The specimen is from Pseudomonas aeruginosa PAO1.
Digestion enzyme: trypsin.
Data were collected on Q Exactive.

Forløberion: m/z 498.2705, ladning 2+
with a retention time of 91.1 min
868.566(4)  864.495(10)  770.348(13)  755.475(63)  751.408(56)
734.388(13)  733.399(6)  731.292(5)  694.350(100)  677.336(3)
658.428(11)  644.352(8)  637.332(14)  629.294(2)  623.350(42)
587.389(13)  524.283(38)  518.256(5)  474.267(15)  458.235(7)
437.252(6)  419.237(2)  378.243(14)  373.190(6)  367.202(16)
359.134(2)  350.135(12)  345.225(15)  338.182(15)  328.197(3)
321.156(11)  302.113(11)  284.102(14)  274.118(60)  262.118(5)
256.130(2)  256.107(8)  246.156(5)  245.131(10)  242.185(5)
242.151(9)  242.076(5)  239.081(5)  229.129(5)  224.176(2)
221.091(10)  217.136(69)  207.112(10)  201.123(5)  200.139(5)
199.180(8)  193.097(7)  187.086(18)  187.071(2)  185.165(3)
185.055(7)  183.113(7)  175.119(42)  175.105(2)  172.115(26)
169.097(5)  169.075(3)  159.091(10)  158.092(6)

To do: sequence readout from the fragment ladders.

Since the precursor at m/z 498.2705 has charge 2+, its neutral mass is 994.526 Da.

y series, C-terminal end first, starting from the mass of water plus a proton (19.018):
y1 175.119: +156.101 = R
y2 338.182: +163.063 = Y
y3 437.252: +99.070 = V
y4 524.283: +87.031 = S
y5 623.350: +99.067 = V
y6 751.408: +128.058 = Q
y7 864.495: +113.087 = L/I
Gap between the last y ion and the whole peptide (MH+): 131.04 = M

The b ions, taken from the N-terminus, build up from a proton (1.007):
b2 245.131: +244.124 = possibly F + P, or L/I + M (order not shown)
b3 373.190: +128.059 = Q

The peptide that matches is MLQVSVYR, with a calculated mass of 994.527 Da. Telling L from I takes more than these masses.

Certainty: 0.99
Assignments:
y1-17	158.092
y1	175.119
a2	217.136
b2	245.131
y2-17	321.156
y2	338.182
y6-18(2+)	367.202
b3	373.190
y3-18	419.237
y3	437.252
y4	524.283
y5	623.350
y6-18	733.399
y6-17	734.388
y6	751.408
y7	864.495
Likely co-fragmented peptide: DWGYEVAR (2+), giving y2 246.156, b2 302.113, y3 345.225, b3 359.134, y4 474.267, y5 637.332, y6 694.350